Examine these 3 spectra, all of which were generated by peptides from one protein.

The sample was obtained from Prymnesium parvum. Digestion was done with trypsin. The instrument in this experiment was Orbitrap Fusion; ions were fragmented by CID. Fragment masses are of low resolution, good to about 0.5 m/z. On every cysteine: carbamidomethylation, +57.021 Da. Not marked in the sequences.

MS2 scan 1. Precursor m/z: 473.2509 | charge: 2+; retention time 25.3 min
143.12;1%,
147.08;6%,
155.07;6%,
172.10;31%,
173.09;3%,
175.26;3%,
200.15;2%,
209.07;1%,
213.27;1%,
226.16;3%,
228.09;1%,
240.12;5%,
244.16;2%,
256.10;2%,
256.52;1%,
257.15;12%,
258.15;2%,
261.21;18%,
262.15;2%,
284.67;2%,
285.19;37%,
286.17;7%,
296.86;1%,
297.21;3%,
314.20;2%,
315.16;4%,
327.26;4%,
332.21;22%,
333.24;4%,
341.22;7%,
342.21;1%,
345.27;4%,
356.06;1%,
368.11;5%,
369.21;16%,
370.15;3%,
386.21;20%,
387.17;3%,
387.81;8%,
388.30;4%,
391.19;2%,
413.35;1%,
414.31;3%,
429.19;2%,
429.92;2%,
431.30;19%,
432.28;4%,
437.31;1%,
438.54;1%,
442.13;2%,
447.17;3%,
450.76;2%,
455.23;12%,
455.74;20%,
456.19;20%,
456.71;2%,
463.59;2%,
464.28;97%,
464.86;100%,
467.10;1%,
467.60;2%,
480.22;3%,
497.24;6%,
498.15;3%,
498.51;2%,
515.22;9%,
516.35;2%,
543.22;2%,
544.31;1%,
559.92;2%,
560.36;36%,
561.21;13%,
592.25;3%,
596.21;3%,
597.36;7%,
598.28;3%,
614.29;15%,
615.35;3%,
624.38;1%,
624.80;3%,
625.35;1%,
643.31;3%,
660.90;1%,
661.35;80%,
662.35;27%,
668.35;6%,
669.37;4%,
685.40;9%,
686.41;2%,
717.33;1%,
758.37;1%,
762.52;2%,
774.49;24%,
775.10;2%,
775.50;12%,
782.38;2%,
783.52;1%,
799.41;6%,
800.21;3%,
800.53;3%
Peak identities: 147.08 = y1, 261.21 = y2, 332.21 = y3, 431.30 = y4, 560.36 = y5, 661.35 = y6, 774.49 = y7, 172.10 = b2, 285.19 = b3, 386.21 = b4, 515.22 = b5, 614.29 = b6, 685.40 = b7, 799.41 = b8, 244.16 = y2-17, 314.20 = y3-18, 315.16 = y3-17, 414.31 = y4-17, 643.31 = y6-18, 155.07 = b2-17, 369.21 = b4-17, 497.24 = b5-18, 597.36 = b6-17, 668.35 = b7-17, 782.38 = b8-17, 257.15 = a3, 464.28 = precursor-18^2, 370.15 = b4-17 13C, 387.17 = b4 13C, 432.28 = y4 13C, 516.35 = b5 13C, 561.21 = y5 13C, 598.28 = b6-17 13C, 615.35 = b6 13C, 662.35 = y6 13C, 686.41 = b7 13C, 783.52 = b8-17 13C
Best hit: GNLTEVANK
Conf.: 0.99

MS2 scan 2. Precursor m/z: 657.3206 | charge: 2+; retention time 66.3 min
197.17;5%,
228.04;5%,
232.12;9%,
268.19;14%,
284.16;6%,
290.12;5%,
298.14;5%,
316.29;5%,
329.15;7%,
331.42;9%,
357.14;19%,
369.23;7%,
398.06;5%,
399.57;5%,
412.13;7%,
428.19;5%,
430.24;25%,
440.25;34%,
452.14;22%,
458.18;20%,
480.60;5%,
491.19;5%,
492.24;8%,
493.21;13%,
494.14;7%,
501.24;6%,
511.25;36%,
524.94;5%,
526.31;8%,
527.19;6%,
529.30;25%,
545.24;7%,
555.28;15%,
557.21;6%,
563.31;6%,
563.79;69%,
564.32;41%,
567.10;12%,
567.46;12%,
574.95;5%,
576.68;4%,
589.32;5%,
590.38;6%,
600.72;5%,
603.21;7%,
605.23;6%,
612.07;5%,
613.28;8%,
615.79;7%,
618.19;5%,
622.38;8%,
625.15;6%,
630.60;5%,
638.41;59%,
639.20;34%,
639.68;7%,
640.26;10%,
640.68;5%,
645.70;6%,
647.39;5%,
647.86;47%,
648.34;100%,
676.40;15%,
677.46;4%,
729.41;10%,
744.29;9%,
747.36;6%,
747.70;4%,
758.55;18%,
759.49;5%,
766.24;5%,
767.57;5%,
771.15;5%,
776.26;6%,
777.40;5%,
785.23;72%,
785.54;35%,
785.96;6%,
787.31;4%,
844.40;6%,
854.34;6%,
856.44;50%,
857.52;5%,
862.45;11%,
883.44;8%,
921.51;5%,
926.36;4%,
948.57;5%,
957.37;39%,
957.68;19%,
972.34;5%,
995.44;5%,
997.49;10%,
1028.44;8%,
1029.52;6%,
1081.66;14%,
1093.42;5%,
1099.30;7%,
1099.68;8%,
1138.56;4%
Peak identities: 452.14 = y4, 567.46 = y5, 638.41 = y6, 785.23 = y7, 856.44 = y8, 957.37 = y9, 1028.44 = y10, 1099.68 = y11, 357.14 = b4, 458.18 = b5, 529.30 = b6, 676.40 = b7, 747.36 = b8, 862.45 = b9, 1081.66 = y11-18, 197.17 = b2-18, 268.19 = b3-18, 440.25 = b5-18, 511.25 = b6-18, 729.41 = b8-18, 844.40 = b9-18, 329.15 = a4, 430.24 = a5, 648.34 = precursor-18^2, 677.46 = b7 13C, 857.52 = y8 13C, 1029.52 = y10 13C
Best hit: LTAATAFADAM(ox)SK
Conf.: 0.99

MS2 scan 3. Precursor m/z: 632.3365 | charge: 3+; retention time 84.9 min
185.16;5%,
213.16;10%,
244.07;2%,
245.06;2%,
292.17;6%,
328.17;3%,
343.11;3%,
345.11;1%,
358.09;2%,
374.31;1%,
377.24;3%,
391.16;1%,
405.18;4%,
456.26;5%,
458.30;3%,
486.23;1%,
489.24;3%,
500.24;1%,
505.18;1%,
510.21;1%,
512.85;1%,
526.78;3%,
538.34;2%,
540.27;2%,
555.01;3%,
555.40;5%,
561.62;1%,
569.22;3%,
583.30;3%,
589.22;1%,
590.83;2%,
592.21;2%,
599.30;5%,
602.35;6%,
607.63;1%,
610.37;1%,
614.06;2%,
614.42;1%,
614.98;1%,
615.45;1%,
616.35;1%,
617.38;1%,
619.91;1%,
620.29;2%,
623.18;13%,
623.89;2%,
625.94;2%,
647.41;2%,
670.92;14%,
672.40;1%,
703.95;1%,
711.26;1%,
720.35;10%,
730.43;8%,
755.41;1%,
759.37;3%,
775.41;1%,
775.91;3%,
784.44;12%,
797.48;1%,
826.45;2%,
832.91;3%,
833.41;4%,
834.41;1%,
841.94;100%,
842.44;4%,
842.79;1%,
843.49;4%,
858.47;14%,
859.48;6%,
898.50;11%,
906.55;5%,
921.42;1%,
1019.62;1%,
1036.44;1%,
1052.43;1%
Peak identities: 489.24 = y4, 602.35 = y5, 730.43 = y6, 670.92 = y11^2, 720.35 = y12^2, 784.44 = y13^2, 841.94 = y14^2, 898.50 = y15^2, 213.16 = b2, 328.17 = b3, 456.26 = b4, 555.40 = b5, 526.78 = b9^2, 583.30 = b10^2, 647.41 = b11^2, 832.91 = y14-18^2, 185.16 = a2
Best hit: VLDQVCTHVLQIDNLK
Conf.: 0.99

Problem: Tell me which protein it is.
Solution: ABC transporter domain-containing protein (AB1Y20_005877, A0AB34J0P1).

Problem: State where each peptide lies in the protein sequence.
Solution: LTAATAFADAMSK (19-31), VLDQVCTHVLQIDNLK (595-610), GNLTEVANK (616-624).

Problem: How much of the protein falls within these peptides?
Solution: The peptides include 38 of the 1047 residues of the protein (4%).